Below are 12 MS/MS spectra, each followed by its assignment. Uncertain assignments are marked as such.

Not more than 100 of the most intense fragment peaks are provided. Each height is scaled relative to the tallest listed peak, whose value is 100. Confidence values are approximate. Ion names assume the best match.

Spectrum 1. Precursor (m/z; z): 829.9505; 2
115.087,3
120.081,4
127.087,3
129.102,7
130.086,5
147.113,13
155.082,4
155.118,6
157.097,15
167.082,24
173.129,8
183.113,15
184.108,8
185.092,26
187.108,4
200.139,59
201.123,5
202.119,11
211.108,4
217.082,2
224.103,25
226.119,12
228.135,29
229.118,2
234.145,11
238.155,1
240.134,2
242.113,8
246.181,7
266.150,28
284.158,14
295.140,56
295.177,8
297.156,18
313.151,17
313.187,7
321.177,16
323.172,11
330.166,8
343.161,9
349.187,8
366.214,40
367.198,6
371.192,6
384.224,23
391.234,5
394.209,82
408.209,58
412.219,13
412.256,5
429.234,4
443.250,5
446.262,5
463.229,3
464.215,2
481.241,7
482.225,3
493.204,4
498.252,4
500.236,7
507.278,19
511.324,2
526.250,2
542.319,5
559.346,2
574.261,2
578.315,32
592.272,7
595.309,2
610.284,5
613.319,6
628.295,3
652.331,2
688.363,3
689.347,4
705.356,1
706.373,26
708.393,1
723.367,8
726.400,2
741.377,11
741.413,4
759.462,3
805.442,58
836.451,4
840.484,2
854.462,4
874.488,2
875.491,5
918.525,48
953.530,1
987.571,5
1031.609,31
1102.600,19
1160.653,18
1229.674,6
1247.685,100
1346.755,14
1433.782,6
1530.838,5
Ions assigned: {"y1 +K": 147.11, "y2 +S": 234.15, "y3 +S": 321.18, "y4 +S": 408.21, "y5 +V": 507.28, "y6 +A": 578.32, "y7 +Q": 706.37, "y8 +V": 805.44, "y9 +I": 918.53, "y10 +L": 1031.61, "y11 +E": 1160.65, "y12 +S": 1247.69, "y13 +V": 1346.76, "y14 +S": 1433.78, "y15 +P": 1530.84, "b3 +AGP": 226.12, "b4 +S": 313.15, "b5 +V": 412.22, "b7 +SE": 628.30, "b8 +L": 741.38, "b9 +I": 854.46, "b10 +V": 953.53, "y1-H2O": 129.10, "y1-NH3": 130.09, "y7-H2O": 688.36, "y7-NH3": 689.35, "y12-H2O": 1229.67, "y14-H2O++": 708.39, "b4-H2O": 295.14, "b5-H2O": 394.21, "b6-H2O": 481.24, "b7-H2O": 610.28, "b8-H2O": 723.37, "b9-H2O": 836.45, "a5": 384.22, "internal GP-CO": 127.09, "internal GP": 155.08, "internal PS-CO": 157.10, "internal PS-H2O": 167.08, "internal PS": 185.09, "internal SV": 187.11, "internal VQ-CO": 200.14, "internal SE": 217.08, "internal GPS-H2O": 224.10, "internal VQ": 228.14, "internal GPS": 242.11, "internal PSV-H2O": 266.15, "internal PSV": 284.16, "internal SEL": 330.17, "internal PSVS": 371.19, "internal IVQA": 412.26, "internal VSEL": 429.23, "internal SELI": 443.25, "internal PSVSE": 500.24, "internal PSVSEL": 613.32}
Best hit: AGPSVSELIVQAVSSSK (confidence 0.99)
PTMs: none; Neutral mass: 1657.886 Da; Cleavage: one end was not made by the enzyme

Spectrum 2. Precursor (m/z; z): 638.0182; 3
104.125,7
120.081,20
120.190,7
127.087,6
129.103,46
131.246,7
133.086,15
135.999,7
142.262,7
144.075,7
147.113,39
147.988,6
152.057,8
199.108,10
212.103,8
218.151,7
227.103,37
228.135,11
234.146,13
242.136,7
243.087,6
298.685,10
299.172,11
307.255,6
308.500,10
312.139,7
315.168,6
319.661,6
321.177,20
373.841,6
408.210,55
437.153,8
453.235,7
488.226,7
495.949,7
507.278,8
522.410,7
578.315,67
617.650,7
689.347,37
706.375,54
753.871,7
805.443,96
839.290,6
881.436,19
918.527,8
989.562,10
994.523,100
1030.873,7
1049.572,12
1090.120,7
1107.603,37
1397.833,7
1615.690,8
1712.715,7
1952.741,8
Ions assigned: {"y1 +K": 147.11, "y2 +S": 234.15, "y3 +S": 321.18, "y4 +S": 408.21, "y5 +V": 507.28, "y6 +A": 578.32, "y7 +Q": 706.38, "y8 +V": 805.44, "y9 +I": 918.53, "b9": 881.44, "b10 +L": 994.52, "b11 +I": 1107.60, "y1-H2O": 129.10, "y7-NH3": 689.35, "internal VQ": 228.14, "internal VQA": 299.17}
Best hit: KPAGPSVS[Formyl]ELIVQAVSSSK (confidence 0.40); KPAGPS[Formyl]VSELIVQAVSSSK (confidence 0.40); something unlisted (confidence 0.20)
Too few site-determining ions to place the modification firmly.
Neutral mass: 1911.033 Da

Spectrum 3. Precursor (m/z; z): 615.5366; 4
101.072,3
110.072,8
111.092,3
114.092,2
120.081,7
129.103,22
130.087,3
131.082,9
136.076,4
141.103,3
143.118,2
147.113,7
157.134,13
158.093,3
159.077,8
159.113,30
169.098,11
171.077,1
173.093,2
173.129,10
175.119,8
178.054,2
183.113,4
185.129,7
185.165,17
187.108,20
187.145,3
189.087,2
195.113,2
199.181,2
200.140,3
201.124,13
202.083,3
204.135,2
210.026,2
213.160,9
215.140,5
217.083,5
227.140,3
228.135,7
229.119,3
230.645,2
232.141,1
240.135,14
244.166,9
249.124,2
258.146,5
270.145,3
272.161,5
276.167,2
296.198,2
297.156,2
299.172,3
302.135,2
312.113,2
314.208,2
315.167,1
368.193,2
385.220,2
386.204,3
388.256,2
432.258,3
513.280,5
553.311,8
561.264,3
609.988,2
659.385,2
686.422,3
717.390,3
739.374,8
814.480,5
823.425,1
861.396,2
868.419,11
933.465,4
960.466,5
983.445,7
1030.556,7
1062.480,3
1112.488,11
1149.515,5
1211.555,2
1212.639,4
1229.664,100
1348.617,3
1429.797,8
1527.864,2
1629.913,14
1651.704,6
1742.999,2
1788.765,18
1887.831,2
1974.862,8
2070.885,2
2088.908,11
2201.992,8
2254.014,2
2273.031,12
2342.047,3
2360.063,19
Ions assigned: {"y1 +K": 147.11, "y4 +SRY": 553.31, "y6 +GE": 739.37, "y7 +E": 868.42, "y8 +D": 983.45, "y9 +E": 1112.49, "y10 +V": 1211.56, "y11 +H": 1348.62, "y13 +C[Carbamidomethyl]E[Methyl]": 1651.70, "y14 +H": 1788.77, "y15 +V": 1887.83, "y16 +S": 1974.86, "y17 +N": 2088.91, "y18 +L": 2201.99, "y19 +A": 2273.03, "y20 +S": 2360.06, "b2 +VS": 187.11, "b3 +A": 258.15, "y1-H2O": 129.10, "y1-NH3": 130.09, "y17-H2O": 2070.89, "y20-H2O": 2342.05, "b2-H2O": 169.10, "b3-H2O": 240.14, "a2": 159.11, "internal SAL": 272.16, "internal LNS-H2O": 297.16, "internal ALN": 299.17, "internal LNS": 315.17, "internal SALN": 386.20, "immonium H": 110.07, "immonium Y": 136.08}
Best hit: VSALNSVHC[Carbamidomethyl]E[Methyl]HVEDEGESRYK (confidence 0.90)
PTMs: carbamidomethylation on C9 and methylation on E10; Neutral mass: 2458.117 Da

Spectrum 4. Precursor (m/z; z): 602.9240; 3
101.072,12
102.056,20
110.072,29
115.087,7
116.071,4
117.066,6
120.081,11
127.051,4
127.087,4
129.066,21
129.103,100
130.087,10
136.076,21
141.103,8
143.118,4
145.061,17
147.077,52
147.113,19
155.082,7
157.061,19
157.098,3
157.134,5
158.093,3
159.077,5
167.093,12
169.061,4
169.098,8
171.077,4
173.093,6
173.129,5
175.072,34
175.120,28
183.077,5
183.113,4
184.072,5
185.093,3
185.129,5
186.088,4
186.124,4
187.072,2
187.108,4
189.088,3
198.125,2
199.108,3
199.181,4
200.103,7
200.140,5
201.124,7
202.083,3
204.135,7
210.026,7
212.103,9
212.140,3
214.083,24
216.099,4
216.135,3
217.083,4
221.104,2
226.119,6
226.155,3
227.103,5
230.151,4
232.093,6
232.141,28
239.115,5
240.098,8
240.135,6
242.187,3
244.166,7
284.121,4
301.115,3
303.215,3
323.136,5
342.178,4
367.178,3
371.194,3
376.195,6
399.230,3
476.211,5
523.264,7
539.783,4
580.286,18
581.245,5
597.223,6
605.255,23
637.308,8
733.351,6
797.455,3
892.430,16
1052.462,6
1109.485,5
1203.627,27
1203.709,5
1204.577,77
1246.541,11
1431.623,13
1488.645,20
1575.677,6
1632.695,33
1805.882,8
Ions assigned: nothing assigned
Best hit: no peptide assigned
Neutral mass: 1805.750 Da

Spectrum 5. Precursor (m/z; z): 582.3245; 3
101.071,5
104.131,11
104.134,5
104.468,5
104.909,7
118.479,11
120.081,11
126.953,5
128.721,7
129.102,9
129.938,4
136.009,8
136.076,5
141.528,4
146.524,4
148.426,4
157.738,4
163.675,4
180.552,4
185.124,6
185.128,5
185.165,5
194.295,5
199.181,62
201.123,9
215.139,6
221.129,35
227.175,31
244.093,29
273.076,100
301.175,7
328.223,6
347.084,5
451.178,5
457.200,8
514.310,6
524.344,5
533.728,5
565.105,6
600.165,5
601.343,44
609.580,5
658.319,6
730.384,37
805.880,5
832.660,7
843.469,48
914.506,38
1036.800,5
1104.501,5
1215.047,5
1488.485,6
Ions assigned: {"y4": 514.31, "y5 +S": 601.34, "y5++": 301.18, "y6 +E": 730.38, "y7 +L": 843.47, "y8 +A": 914.51, "b2 +IL": 227.18, "b3 +T": 328.22, "a2": 199.18, "internal LA": 185.13, "internal LT": 215.14, "internal DQ": 244.09, "immonium Q": 101.07, "immonium F": 120.08}
Best hit: ILTFDQLALESPK[Carbamidomethyl]GR (confidence 0.70); something unlisted (confidence 0.30)
Neutral mass: 1743.952 Da

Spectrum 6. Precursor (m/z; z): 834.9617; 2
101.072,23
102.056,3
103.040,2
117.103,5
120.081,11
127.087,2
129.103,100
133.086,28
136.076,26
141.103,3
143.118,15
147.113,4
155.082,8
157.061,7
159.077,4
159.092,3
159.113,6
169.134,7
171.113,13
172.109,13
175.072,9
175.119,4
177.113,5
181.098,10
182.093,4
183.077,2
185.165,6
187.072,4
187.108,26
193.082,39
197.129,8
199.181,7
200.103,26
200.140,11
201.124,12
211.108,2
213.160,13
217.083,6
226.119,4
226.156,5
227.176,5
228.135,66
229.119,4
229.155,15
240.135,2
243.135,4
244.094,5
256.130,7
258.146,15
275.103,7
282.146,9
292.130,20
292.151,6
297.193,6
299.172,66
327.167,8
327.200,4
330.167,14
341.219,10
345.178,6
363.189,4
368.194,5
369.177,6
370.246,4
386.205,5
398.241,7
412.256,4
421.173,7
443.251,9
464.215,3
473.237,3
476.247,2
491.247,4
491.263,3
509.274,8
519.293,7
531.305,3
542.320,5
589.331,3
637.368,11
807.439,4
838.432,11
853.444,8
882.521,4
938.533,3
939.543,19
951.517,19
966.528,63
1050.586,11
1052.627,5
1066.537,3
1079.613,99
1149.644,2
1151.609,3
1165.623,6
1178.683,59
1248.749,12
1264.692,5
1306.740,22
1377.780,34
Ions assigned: {"y2 +SS": 193.08, "y3 +V": 292.15, "y4 +A": 363.19, "y5 +Q": 491.25, "b2 +KP": 226.16, "b3 +A": 297.19, "b7": 637.37, "b9 +SE": 853.44, "b10 +L": 966.53, "b11 +I": 1079.61, "b12 +V": 1178.68, "b13 +Q": 1306.74, "b14 +A": 1377.78, "y2-H2O": 175.07, "y4-H2O": 345.18, "y5-H2O": 473.24, "b11-H2O++": 531.31, "a10": 938.53, "internal PAG": 226.12, "internal AVS-H2O": 240.14, "internal AVS": 258.15, "internal VQA": 299.17, "internal SEL": 330.17, "internal IVQ": 341.22, "internal QAVS": 386.21, "internal VQAV": 398.24, "internal IVQA": 412.26, "internal SELI": 443.25, "internal PAGPSV": 509.27, "immonium Q": 101.07, "immonium E": 102.06}
Best hit: KPAGPSVSELIVQAVSS (confidence 0.99)
PTMs: none; Neutral mass: 1667.909 Da; Cleavage: one end was not made by the enzyme

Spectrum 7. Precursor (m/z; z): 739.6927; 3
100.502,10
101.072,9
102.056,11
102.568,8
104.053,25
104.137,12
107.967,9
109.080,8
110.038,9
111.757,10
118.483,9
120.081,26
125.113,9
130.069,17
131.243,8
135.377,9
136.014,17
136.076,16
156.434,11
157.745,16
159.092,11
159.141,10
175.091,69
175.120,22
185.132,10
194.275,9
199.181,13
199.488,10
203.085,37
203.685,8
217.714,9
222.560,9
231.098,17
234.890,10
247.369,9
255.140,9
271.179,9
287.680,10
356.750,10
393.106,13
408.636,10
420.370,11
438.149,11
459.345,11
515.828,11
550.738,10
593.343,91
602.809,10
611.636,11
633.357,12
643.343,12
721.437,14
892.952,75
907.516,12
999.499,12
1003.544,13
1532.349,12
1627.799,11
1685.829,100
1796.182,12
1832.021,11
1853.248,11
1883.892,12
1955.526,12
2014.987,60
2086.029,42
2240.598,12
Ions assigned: {"y1 +R": 175.12, "y5": 593.34, "y6 +K": 721.44, "y7 +W": 907.52, "y15": 1685.83, "y16++ +V": 892.95, "y18 +TE": 2014.99, "y19 +A": 2086.03, "b2 +MA": 203.09, "y10-H2O++": 602.81, "a2": 175.09, "internal TE": 231.10, "immonium E": 102.06, "immonium M": 104.05, "immonium Y": 136.08, "immonium W": 159.09}
Best hit: MATEVAADALGEEWKGYVVR and a sodium ion in place of a proton (+21.982 Da), position not fixed by the fragments (confidence 0.40); something unlisted (confidence 0.60)
Neutral mass: 2216.056 Da

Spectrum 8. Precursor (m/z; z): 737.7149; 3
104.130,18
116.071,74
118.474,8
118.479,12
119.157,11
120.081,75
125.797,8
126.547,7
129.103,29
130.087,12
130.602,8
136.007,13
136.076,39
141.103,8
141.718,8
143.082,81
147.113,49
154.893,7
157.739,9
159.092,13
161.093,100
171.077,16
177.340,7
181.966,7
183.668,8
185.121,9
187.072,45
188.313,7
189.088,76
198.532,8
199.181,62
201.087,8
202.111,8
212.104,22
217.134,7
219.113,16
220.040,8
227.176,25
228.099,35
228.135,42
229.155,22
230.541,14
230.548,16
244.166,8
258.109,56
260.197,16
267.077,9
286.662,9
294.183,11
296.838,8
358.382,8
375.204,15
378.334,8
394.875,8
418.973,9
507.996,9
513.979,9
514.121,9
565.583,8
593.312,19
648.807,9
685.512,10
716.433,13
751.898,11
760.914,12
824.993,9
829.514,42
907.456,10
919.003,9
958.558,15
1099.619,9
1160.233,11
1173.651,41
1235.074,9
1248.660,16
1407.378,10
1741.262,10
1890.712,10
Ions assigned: {"y1 +K": 147.11, "y2 +L": 260.20, "y2++": 130.60, "y6": 716.43, "y7 +I": 829.51, "y8 +E": 958.56, "y10 +SQ": 1173.65, "y16++": 919.00, "b2 +ST": 189.09, "y1-H2O": 129.10, "y1-NH3": 130.09, "y13-NH3++": 751.90, "b2-H2O": 171.08, "b3-H2O": 228.10, "a2": 161.09, "internal GEA": 258.11, "internal FVQ": 375.20, "immonium F": 120.08}
Best hit: STGEAFVQFASQEIAEK[Carbamidomethyl]ALK (confidence 0.25); STGEAFVQFASQEIAE[Carbamidomethyl]KALK (confidence 0.15); something unlisted (confidence 0.60)
Too few site-determining ions to place the modification firmly.
Neutral mass: 2210.123 Da

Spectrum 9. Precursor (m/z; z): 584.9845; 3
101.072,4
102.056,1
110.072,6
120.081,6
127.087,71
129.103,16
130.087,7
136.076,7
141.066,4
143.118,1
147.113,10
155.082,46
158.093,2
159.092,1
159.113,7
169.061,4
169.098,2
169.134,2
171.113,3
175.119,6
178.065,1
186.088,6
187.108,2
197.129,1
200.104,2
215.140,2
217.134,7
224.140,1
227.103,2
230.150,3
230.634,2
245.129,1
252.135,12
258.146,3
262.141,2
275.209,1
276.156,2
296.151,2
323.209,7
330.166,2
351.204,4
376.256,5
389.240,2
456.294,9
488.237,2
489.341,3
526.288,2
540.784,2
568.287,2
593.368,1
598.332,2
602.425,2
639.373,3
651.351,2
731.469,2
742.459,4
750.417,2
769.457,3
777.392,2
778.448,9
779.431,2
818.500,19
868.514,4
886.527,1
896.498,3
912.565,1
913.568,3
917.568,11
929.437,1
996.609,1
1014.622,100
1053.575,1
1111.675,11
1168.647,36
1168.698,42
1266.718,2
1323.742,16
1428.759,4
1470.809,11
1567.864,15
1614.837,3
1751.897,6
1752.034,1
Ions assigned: {"y1 +K": 147.11, "y2 +E": 276.16, "y3 +L": 389.24, "y12": 1266.72, "y13 +G": 1323.74, "y14 +F": 1470.81, "y15 +P": 1567.86, "b2 +AN": 186.09, "y1-H2O": 129.10, "y1-NH3": 130.09, "y2-H2O": 258.15, "b2-NH3": 169.06, "a2": 158.09, "immonium E": 102.06, "immonium H": 110.07, "immonium F": 120.08}
Best hit: ANPFGGASHAK[Carbamidomethyl]GIVLEK (confidence 0.20); ANPFGGASH[Carbamidomethyl]AKGIVLEK (confidence 0.20); something unlisted (confidence 0.60)
Too few site-determining ions to place the modification firmly.
Neutral mass: 1751.932 Da

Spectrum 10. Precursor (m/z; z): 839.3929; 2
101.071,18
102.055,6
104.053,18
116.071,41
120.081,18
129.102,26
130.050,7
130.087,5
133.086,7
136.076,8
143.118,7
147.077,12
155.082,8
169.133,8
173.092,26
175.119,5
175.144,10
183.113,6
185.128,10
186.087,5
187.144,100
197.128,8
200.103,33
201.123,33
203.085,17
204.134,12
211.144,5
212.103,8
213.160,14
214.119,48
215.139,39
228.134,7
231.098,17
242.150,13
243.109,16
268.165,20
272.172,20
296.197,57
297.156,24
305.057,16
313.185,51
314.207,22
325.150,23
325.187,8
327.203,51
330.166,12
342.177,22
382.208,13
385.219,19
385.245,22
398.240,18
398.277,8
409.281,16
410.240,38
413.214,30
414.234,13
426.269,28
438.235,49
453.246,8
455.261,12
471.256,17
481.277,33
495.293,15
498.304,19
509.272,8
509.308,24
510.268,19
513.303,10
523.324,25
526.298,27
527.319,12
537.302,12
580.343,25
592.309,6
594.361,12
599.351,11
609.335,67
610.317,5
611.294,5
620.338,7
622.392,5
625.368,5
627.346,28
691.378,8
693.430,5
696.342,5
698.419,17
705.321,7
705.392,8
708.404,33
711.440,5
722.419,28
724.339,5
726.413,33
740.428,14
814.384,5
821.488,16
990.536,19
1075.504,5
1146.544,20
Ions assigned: {"y5": 705.32, "y9": 1075.50, "y10 +A": 1146.54, "b2 +MA": 203.09, "y1-H2O": 129.10, "y1-NH3": 130.09, "immonium E": 102.06, "immonium M": 104.05}
Best hit: MATEVAADALGEE[Carbamidomethyl]WK (confidence 0.20); MATEVAADALGE[Carbamidomethyl]EWK (confidence 0.20); something unlisted (confidence 0.60)
Too few site-determining ions to place the modification firmly.
Neutral mass: 1676.771 Da

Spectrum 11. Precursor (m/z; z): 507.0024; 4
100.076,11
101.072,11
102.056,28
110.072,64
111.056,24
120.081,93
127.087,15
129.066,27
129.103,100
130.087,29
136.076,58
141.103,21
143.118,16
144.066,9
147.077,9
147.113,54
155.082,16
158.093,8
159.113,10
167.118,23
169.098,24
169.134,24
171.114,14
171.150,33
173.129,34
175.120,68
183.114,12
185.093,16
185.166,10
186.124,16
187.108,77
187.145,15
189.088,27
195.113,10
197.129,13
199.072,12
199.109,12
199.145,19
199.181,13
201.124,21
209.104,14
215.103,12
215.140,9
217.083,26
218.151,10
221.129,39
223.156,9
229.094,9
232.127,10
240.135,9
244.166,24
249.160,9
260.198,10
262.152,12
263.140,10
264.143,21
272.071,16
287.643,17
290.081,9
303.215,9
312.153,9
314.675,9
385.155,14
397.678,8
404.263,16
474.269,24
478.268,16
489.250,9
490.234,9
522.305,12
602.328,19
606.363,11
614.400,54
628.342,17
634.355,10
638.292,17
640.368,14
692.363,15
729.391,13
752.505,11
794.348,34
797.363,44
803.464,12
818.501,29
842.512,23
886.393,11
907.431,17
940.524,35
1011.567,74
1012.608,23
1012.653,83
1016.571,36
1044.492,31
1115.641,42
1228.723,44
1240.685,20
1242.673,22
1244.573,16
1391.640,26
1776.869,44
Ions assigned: {"y1 +R": 175.12, "y2 +K": 303.22, "y3++ +C[Carbamidomethyl]": 232.13, "y6 +SDE": 794.35, "y6++": 397.68, "y7 +I": 907.43, "y8 +H": 1044.49, "y10 +AE": 1244.57, "y11 +F": 1391.64, "b5": 634.36, "y1-NH3": 158.09, "y4-H2O++": 287.64, "a5": 606.36, "immonium E": 102.06, "immonium H": 110.07, "immonium F": 120.08}
Best hit: [Carbamidomethyl]-TFKTVFAEHISDEC[Carbamidomethyl]KR (confidence 0.30); TFK[Carbamidomethyl]TVFAEHISDEC[Carbamidomethyl]KR (confidence 0.30); TFKTVFAE[Carbamidomethyl]HISDEC[Carbamidomethyl]KR (confidence 0.05); something unlisted (confidence 0.35)
Too few site-determining ions to place the modification firmly.
Neutral mass: 2023.980 Da

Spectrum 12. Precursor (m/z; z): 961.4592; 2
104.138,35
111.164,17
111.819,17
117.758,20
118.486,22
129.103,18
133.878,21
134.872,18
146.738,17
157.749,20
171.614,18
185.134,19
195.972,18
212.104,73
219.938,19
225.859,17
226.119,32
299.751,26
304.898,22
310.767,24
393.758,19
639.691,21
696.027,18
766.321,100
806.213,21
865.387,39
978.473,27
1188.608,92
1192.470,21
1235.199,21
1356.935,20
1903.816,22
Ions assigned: nothing assigned
Best hit: unidentified
Neutral mass: 1920.904 Da

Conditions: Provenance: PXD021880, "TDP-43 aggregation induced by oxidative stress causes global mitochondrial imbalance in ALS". Taxonomy: Mus musculus. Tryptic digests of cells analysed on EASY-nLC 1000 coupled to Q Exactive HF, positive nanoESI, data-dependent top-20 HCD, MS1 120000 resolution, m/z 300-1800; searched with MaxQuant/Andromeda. Peptides were generated by digestion with trypsin. What were the spectra measured on? Q Exactive HF. Fragment m/z values are singly charged equivalents where a charge could be assigned, and as recorded otherwise.